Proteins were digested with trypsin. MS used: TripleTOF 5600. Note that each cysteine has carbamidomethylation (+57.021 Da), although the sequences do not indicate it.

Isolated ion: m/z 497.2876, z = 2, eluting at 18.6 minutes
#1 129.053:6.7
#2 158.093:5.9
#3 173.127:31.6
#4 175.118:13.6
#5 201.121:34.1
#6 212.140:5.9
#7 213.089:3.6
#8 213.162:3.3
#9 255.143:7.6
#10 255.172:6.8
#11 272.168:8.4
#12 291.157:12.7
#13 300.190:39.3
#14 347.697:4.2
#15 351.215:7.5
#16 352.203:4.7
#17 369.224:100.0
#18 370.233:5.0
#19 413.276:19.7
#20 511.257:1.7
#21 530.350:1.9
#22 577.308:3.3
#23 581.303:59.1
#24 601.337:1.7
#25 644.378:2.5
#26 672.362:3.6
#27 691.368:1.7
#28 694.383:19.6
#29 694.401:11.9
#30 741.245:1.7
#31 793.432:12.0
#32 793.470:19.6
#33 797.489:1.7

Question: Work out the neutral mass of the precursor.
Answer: 992.561 Da, found by subtracting 1.00728 from the m/z and multiplying the difference by 2.

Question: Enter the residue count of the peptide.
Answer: Number of residues: 9.

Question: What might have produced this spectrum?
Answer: SLVLPDPPR
Est. probability: 0.99
Alternatives: none close

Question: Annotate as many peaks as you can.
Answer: y3 = 369.224 | y5 = 581.303 | b3 = 300.190 | b2 = 201.121 | a2 = 173.127 | b4 = 413.276 | y6 = 694.383 | y7 = 793.470 | y1 = 175.118 | y5++ = 291.157 | y2 = 272.168 | y2-NH3 = 255.143 | y3-H2O = 351.215 | y1-NH3 = 158.093 | y3-NH3 = 352.203 | y6++ = 347.697 | PD internal = 213.089

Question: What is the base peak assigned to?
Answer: The peak at m/z 369.224 is y3: the last 3 residues (PPR), charge 1+.

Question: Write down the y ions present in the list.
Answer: y1, y2, y3, y5, y6 and y7.